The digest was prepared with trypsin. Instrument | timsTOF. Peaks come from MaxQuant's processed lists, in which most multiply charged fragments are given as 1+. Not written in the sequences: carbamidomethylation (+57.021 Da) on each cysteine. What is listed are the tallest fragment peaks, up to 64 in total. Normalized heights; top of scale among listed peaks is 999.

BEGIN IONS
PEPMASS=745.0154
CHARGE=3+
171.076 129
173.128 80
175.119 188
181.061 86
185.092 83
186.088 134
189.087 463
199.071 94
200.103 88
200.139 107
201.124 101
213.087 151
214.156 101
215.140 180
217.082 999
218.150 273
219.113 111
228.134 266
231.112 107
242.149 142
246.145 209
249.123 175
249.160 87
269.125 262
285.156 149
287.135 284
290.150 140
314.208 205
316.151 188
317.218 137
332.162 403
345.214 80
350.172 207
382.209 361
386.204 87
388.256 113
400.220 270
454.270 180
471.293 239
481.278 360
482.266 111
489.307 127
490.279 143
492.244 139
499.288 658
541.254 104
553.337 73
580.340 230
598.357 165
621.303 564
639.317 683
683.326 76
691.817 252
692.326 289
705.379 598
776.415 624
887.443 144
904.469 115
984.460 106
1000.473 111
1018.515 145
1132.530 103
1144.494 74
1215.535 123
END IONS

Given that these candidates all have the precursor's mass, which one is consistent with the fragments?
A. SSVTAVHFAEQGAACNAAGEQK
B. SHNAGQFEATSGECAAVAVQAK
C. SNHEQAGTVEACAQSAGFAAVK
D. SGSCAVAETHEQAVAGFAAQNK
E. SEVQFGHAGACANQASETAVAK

(E)
Matched b and y ions stand at 0 for A, 1 for B, 2 for C, 0 for D and 13 for E.

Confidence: 99%
Peak identities: 189.087: a2 | 199.071: b2-18 | 200.103: AGA internal | 200.139: y2-18 | 201.124: y2-17 | 217.082: b2 | 218.150: y2 | 242.149: AVA internal | 269.125: QAS-18 internal | 287.135: QAS internal | 316.151: b3 | 317.218: y3 | 388.256: y4 | 471.293: y5-18 | 489.307: y5 | 705.379: y7 | 776.415: y8 | 887.443: y9-17 | 904.469: y9 | 984.460: b10 | 1000.473: y20-17^2 | 1018.515: y10 | 1144.494: b11 | 1215.535: b12